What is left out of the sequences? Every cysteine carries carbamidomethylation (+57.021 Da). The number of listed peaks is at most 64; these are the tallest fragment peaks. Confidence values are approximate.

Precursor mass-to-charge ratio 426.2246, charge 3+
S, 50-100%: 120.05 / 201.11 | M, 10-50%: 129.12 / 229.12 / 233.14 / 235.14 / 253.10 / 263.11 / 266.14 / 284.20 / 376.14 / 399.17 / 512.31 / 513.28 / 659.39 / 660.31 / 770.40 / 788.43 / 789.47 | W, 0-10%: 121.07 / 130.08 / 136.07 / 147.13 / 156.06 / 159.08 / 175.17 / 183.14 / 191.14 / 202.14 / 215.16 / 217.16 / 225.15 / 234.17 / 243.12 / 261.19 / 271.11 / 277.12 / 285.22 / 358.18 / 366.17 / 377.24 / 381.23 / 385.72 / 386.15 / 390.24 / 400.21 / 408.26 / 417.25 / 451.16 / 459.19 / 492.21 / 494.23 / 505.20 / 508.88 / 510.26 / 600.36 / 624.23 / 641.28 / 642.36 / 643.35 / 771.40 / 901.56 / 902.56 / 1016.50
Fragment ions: 120.05 [immonium F]; 129.12 [y1-H2O]; 147.13 [y1]; 233.14 [a2]; 243.12 [b2-H2O]; 261.19 [b2]; 266.14 [y2-H2O]; 284.20 [y2]; 358.18 [b3-H2O]; 376.14 [b3]; 377.24 [b3 M+1]; 381.23 [y3-H2O]; 399.17 [y3]; 494.23 [y4-H2O]; 508.88 [y8(2+)]; 512.31 [y4]; 600.36 [b5-H2O]; 642.36 [y5-NH3]; 643.35 [y5-NH3 M+1]; 659.39 [y5]; 660.31 [y5 M+1]; 770.40 [y6-H2O]; 788.43 [y6]; 901.56 [y7]; 1016.50 [y8]
Sequences that fit: {"LFDLEFLDHK": "near certain"}
PTMs: none; Formula: C61H89N13O17; Calculated monoisotopic mass: 1275.6499 Da; Mass error: +1.6 ppm; Intensity explained: 57%; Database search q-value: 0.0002; Order not fixed by the main ion series: L1-F2

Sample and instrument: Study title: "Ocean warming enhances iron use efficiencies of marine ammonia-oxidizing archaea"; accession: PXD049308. Species sampled: Nitrosopumilus maritimus SCM1. Sample details: strain: SCM1; material: whole cells; medium: trace metal clean medium with 1 mM ammonia. The protease used was trypsin. For these measurements the instrument was Orbitrap Fusion. The fragment scans are low resolution (about ±0.5 m/z).